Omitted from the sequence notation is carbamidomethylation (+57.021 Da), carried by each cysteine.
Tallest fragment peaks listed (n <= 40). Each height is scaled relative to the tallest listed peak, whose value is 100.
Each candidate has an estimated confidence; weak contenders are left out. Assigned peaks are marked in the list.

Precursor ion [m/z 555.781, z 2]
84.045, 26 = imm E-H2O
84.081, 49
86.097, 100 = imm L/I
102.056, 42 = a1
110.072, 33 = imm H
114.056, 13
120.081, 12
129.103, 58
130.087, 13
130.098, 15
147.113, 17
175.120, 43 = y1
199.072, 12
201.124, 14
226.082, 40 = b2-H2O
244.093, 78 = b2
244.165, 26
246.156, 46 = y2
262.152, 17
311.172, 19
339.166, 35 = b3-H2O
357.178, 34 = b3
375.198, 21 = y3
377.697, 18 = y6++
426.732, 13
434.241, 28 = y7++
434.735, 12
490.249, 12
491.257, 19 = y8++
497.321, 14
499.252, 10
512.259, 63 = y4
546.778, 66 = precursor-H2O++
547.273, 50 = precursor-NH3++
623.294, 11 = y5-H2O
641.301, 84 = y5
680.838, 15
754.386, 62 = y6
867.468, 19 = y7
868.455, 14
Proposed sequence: ENLLEHEAR (prob. 99%)
PTMs: none
Molecular formula: C46H75N15O17
Matched intensity: 72%
Source protein: Zinc finger and BTB domain-containing protein 48 (ZBTB48, P10074)

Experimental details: The sample was obtained from Homo sapiens. The proteins underwent trypsin digestion. Peptides were fragmented with HCD.